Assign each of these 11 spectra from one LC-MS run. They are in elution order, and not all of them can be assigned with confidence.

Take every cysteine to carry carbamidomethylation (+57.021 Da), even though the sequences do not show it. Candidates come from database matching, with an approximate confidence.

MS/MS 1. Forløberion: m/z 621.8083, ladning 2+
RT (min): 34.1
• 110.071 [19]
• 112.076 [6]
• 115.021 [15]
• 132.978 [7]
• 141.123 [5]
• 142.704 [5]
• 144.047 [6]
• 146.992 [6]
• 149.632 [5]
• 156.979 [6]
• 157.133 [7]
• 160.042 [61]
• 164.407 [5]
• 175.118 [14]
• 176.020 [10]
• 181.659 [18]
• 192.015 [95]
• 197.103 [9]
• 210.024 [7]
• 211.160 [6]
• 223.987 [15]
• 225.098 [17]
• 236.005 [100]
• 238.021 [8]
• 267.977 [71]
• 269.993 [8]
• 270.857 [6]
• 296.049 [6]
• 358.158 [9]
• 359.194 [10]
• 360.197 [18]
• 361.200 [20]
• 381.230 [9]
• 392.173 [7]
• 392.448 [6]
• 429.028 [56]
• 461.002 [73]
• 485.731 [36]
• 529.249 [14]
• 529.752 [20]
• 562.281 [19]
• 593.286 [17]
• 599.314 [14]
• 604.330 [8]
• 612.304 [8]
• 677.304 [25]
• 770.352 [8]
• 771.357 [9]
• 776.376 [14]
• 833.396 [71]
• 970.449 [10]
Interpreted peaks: {"imm. H": 110.071, "a2": 157.133, "y1": 175.118, "y3": 392.173, "y9++": 485.731, "y10++": 529.249, "y10++ iso1": 529.752, "y5": 562.281, "parent-H2O++": 612.304, "y6": 677.304, "y7": 776.376, "y8": 833.396, "y9": 970.449}
Candidate: LASHGVDAVCGR picked at isotope +1
Match probability: 99%
Close rivals: -
Chemical formula: C50H84N18O17S; Calculated mass: 1240.5983 Da; Observed mass: 1241.602 Da (M+1 peak)

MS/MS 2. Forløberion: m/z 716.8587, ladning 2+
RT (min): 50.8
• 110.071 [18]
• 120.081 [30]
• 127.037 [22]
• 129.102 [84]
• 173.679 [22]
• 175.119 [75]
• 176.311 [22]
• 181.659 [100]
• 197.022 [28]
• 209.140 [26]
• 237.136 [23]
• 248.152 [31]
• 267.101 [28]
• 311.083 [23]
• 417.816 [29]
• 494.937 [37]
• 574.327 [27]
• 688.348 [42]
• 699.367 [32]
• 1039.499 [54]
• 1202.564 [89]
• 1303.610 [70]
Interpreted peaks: {"y1": 175.119, "y10": 1039.499, "y11": 1202.564, "y12": 1303.610}
Candidate: KTYGGAYIAMNSR picked at isotope +1
Match probability: 90%
Close rivals: -
Chemical formula: C62H98N18O19S; Calculated mass: 1430.6976 Da; Observed mass: 1431.703 Da (M+1 peak)

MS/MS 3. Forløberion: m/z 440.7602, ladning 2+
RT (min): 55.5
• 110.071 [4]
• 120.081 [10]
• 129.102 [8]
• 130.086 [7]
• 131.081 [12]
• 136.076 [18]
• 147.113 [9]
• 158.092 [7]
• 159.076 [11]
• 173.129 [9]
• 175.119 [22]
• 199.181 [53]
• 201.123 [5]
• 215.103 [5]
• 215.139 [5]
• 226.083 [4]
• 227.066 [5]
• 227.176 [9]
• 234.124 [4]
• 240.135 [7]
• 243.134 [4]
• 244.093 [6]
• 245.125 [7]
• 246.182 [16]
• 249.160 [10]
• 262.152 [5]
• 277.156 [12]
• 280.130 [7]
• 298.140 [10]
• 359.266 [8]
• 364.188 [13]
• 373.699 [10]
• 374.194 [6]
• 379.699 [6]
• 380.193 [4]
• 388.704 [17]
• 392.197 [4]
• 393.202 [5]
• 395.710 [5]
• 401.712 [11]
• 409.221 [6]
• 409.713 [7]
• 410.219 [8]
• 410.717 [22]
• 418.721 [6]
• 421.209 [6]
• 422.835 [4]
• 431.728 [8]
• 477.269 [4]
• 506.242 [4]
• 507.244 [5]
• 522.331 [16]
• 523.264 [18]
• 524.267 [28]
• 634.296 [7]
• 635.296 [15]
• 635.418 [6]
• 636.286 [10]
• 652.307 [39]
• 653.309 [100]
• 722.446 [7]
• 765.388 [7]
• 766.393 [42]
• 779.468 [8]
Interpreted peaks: {"y1-H2O": 129.102, "y1-NH3": 130.086, "a2": 131.081, "imm. Y": 136.076, "y1": 147.113, "b2": 159.076, "y2": 246.182, "y3": 359.266, "y4": 522.331, "y5": 635.418, "y6": 722.446, "y7": 779.468}
Candidate: TGSIYIVK
Match probability: 98%
Close rivals: -
Chemical formula: C41H69N9O12; Calculated mass: 879.5066 Da; Observed mass: 879.506 Da

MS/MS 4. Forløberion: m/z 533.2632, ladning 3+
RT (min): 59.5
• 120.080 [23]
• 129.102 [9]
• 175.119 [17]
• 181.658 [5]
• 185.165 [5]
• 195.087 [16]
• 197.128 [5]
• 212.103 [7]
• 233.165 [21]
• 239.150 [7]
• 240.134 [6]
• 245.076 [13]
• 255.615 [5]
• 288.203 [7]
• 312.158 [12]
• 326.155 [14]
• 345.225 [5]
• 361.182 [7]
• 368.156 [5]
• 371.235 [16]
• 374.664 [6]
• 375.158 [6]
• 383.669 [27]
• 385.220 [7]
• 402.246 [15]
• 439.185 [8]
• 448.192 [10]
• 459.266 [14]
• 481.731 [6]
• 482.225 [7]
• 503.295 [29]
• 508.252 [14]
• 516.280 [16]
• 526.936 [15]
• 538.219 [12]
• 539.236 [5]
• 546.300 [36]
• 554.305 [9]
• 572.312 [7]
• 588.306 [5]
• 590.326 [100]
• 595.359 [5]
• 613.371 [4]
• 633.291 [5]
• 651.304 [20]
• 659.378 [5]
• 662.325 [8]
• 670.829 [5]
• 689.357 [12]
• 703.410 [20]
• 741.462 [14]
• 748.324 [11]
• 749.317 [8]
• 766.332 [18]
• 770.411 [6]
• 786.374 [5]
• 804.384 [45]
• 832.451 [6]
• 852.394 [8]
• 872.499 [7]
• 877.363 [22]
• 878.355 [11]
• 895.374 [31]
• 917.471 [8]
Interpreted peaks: {"b2-H2O++": 120.080, "y1": 175.119, "b2-H2O": 239.150, "b2-NH3": 240.134, "DE internal": 245.076, "y2": 288.203, "b5++": 326.155, "b6-H2O++": 374.664, "b6-NH3++": 375.158, "b6++": 383.669, "b3": 385.220, "y3": 402.246, "b7-H2O++": 439.185, "b7++": 448.192, "y4": 503.295, "b4": 538.219, "y5-H2O": 572.312, "y5": 590.326, "b5-H2O": 633.291, "b5": 651.304, "y6": 703.410, "b6-H2O": 748.324, "b6": 766.332, "y7": 832.451, "b7-H2O": 877.363, "b7-NH3": 878.355, "b7": 895.374}
Candidate: QKQELDEISTNIR, carrying an aluminium ion in place of three protons (+23.958 Da) at an undetermined site
Match probability: 90%
Close rivals: -
Observed mass: 1596.768 Da

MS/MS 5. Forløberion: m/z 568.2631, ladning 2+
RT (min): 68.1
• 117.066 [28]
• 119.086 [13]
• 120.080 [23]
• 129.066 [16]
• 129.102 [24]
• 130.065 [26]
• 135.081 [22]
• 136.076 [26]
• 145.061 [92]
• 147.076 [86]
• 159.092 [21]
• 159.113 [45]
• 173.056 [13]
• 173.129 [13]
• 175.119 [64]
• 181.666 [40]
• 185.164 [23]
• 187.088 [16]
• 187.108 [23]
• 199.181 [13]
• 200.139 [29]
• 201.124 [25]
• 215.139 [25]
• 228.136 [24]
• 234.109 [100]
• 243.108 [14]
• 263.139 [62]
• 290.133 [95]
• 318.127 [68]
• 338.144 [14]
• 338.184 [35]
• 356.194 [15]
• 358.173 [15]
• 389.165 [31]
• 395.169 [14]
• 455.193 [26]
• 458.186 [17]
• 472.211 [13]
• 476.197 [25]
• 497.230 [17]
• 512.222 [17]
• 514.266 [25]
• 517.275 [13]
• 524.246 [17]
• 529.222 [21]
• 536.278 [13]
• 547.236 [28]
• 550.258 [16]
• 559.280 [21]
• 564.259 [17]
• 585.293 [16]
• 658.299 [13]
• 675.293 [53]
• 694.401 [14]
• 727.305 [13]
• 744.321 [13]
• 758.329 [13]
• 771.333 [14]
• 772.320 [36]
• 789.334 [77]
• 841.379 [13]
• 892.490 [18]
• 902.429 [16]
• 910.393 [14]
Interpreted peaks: {"y2-H2O": 129.066, "y2": 147.076, "imm. W": 159.092, "y3": 234.109, "a2": 290.133, "b2": 318.127, "QNI internal": 356.194, "ASAQ internal": 358.173, "b3": 389.165, "b4-H2O": 458.186, "b4": 476.197, "b5-H2O": 529.222, "b5": 547.236, "b6": 675.293, "b7": 789.334}
Candidate: MWASAQNISGA
Match probability: 99%
Close rivals: -
Chemical formula: C48H74N14O16S; Calculated mass: 1134.5128 Da; Observed mass: 1134.512 Da

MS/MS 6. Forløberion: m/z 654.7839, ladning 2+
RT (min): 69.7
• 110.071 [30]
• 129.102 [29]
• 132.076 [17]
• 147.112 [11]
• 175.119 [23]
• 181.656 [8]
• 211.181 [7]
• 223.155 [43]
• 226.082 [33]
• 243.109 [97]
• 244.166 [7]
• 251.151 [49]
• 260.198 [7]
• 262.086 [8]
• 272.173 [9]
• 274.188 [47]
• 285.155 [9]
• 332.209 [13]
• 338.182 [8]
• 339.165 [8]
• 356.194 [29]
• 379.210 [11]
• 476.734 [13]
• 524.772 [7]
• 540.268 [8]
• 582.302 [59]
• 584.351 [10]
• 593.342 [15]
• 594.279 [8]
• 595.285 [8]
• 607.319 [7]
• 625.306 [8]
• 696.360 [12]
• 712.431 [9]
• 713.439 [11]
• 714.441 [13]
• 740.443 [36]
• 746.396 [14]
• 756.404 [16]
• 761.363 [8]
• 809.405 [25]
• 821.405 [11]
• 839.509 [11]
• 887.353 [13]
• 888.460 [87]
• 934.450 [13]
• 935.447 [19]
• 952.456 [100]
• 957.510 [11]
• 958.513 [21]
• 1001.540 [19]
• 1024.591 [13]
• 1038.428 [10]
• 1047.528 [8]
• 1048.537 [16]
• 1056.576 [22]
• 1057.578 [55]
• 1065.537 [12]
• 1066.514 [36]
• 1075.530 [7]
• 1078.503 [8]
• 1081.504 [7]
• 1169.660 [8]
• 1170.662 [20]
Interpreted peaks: {"y1": 175.119, "y3": 379.210, "y5": 593.342, "y6": 756.404}
Candidate: SDSDM[Oxidation]YTLGFR picked at isotope +1
Match probability: 65%
Close rivals: -
Observed mass: 1307.553 Da (M+1 peak)

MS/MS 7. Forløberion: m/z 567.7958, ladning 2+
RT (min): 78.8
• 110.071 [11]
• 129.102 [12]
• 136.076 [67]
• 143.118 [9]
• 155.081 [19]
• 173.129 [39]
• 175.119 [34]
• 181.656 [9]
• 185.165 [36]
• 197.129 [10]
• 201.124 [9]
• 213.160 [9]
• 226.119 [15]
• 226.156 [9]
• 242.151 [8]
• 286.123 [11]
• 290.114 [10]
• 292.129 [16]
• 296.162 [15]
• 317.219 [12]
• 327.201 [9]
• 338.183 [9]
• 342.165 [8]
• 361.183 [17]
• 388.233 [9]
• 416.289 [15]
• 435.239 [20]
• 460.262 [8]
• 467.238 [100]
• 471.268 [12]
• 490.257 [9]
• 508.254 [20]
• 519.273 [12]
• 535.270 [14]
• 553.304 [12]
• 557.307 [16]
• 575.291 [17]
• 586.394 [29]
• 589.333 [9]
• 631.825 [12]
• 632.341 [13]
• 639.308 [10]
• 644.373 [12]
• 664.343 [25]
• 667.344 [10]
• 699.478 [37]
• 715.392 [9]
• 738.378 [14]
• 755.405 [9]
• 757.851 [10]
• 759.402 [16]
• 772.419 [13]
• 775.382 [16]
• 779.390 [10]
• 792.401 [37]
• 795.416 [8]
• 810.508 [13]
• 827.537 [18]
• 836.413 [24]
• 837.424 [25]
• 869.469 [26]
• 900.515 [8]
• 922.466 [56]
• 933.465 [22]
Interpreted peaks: {"a2": 173.129, "y1": 175.119, "b2": 201.124, "PGM internal": 286.123, "y4": 388.233, "y9-CH4SO++": 435.239, "y9++": 467.238, "y5-CH4SO": 471.268, "y5": 535.270, "y7-CH4SO": 715.392, "y8-CH4SO": 772.419, "y7": 779.390, "y8": 836.413, "y8 iso1": 837.424, "y9-CH4SO": 869.469, "y9": 933.465}
Candidate: SLPGMLM[Oxidation]AAAR picked at isotope +1
Match probability: 65%
Close rivals: SLPGM[Oxidation]LMAAAR picked at isotope +1 (35%)
Same sequence; the site is what is uncertain.
Observed mass: 1133.577 Da (M+1 peak)

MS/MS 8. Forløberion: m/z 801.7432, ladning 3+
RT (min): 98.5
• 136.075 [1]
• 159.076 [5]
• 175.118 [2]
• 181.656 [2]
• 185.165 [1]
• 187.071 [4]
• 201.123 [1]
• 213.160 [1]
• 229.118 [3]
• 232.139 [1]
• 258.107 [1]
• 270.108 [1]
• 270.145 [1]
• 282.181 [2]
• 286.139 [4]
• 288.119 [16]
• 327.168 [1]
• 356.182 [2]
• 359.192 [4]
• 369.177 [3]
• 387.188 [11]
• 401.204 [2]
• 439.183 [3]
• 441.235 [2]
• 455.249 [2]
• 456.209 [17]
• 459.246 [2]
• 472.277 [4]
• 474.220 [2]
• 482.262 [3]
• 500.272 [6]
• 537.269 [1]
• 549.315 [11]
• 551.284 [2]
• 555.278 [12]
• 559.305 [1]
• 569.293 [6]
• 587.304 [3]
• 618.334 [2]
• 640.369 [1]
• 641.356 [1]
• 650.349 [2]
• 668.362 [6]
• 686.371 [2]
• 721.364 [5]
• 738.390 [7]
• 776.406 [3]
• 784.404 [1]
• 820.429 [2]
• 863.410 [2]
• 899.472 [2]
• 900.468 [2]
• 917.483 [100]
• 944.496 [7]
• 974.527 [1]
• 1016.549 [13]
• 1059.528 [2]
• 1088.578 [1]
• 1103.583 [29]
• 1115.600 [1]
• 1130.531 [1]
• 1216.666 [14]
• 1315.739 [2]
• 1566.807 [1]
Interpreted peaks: {"imm. Y": 136.075, "a2": 159.076, "y1": 175.118, "b2": 187.071, "b3": 258.107, "PLA internal": 282.181, "PASA internal": 327.168, "b10-H2O++": 459.246, "y6": 618.334, "b14-H2O++": 721.364, "y8": 776.406, "b9-H2O": 820.429, "b10-H2O": 917.483, "y10": 944.496, "y11": 1059.528}
Candidate: DAANPLAGKPFYVDPASAAMVAAR
Match probability: 90%
Close rivals: -
Chemical formula: C107H167N29O32S; Calculated mass: 2402.2053 Da; Observed mass: 2402.208 Da

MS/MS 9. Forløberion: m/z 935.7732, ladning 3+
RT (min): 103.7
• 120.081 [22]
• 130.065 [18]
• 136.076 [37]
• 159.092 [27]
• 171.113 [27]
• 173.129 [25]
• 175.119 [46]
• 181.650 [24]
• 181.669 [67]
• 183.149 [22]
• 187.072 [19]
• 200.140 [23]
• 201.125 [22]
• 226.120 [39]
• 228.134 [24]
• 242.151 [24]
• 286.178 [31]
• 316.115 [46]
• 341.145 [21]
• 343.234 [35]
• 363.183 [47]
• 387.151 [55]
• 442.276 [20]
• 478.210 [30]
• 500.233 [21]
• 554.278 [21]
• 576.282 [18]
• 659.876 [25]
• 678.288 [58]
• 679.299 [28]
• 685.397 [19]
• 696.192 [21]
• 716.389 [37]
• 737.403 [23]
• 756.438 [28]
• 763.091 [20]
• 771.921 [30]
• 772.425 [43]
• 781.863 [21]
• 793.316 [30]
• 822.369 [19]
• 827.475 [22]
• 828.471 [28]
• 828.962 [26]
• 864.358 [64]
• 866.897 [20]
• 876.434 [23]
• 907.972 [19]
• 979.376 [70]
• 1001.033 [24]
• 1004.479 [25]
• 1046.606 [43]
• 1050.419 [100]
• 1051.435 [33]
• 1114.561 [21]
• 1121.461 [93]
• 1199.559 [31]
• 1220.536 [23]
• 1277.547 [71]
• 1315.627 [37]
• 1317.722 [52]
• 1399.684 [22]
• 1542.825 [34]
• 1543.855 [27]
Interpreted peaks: {"imm. F": 120.081, "y1": 175.119, "GVA internal": 228.134, "VAA internal": 242.151, "DAE internal": 316.115, "y3": 363.183, "ADAE internal": 387.151, "y4": 478.210, "y6": 678.288, "y7": 793.316, "y8": 864.358, "y9": 979.376, "y10": 1050.419, "y11": 1121.461, "y12": 1220.536, "y13": 1277.547, "b13": 1315.627}
Candidate: AGTFPTVNPATEEVLGVAADADAEDMGR picked at isotope +1
Match probability: 90%
Close rivals: -
Chemical formula: C118H186N32O45S; Calculated mass: 2803.2971 Da; Observed mass: 2804.298 Da (M+1 peak)

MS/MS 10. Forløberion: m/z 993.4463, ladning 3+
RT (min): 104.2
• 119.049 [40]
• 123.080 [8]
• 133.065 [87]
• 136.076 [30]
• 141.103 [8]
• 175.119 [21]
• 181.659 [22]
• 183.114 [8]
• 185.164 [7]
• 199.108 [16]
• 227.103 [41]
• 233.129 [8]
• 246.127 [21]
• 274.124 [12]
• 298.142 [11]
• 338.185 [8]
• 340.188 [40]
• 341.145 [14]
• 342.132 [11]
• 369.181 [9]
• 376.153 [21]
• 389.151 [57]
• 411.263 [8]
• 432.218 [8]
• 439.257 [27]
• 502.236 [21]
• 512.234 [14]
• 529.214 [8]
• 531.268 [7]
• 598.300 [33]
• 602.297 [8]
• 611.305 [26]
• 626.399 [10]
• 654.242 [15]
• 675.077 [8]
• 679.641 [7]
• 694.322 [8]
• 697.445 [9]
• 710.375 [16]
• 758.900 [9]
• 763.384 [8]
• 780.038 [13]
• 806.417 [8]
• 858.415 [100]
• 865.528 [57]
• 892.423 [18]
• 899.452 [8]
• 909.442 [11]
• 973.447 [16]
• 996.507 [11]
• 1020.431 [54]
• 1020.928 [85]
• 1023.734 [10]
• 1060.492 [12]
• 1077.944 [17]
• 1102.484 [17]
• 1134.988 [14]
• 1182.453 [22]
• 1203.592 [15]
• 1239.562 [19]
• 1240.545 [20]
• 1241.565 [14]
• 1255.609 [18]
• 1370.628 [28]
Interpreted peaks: {"imm. Y": 136.076, "y1": 175.119, "y2": 338.185, "PEL internal": 340.188, "DPE internal": 342.132, "b4": 369.181, "DPY internal": 376.153, "PELV internal": 439.257, "y4": 598.300, "b6": 611.305, "PYDYD internal": 654.242, "b7": 710.375, "y6": 858.415, "y7": 973.447, "y15++": 1020.431, "y15++ iso1": 1020.928, "y16++": 1077.944, "y8": 1102.484, "y9": 1239.562, "y19++": 1240.545}
Candidate: VGDPELVLDPYDYDFHEDPYPYYR picked at isotope +1
Match probability: 99%
Close rivals: -
Chemical formula: C140H185N29O44; Calculated mass: 2976.3130 Da; Observed mass: 2977.317 Da (M+1 peak)

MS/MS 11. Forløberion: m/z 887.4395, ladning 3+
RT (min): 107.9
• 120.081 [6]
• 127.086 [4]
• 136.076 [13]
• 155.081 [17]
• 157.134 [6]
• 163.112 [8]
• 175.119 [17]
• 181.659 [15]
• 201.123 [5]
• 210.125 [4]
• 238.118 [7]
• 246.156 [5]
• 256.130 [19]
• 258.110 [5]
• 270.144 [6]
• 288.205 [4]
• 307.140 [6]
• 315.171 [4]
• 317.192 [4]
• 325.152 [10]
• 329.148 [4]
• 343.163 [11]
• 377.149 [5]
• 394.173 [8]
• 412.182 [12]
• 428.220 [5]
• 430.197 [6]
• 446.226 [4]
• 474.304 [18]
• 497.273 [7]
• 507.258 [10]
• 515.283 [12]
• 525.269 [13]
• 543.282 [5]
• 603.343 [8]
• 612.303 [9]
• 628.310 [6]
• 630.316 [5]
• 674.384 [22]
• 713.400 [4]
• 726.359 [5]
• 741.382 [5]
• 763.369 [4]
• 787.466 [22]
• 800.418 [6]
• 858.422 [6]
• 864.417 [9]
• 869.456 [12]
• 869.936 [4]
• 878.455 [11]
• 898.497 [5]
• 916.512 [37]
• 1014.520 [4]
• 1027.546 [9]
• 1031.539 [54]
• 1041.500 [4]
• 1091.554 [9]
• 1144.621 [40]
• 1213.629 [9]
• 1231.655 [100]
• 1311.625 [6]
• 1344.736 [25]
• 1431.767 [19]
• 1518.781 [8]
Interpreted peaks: {"imm. Y": 136.076, "a2": 157.134, "y1": 175.119, "y2": 246.156, "y3": 317.192, "y15-H2O++": 726.359, "y7": 763.369, "y8-CH4SO": 800.418, "y8": 864.417, "y11-CH4SO": 1027.546, "y11": 1091.554, "y13": 1311.625}
Candidate: ALYDATLAELESAGYGGLTM[Oxidation]EGIAAR picked at isotope +1
Match probability: 75%
Close rivals: -
Observed mass: 2659.297 Da (M+1 peak)

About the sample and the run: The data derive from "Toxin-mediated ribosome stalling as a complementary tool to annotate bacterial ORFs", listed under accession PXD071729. Taxonomy: Mycobacterium tuberculosis H37Rv. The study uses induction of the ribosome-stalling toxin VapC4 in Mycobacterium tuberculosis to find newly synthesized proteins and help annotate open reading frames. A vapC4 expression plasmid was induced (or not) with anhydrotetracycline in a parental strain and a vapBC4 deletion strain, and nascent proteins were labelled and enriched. Protease: trypsin. Note that the instrument was Orbitrap Eclipse.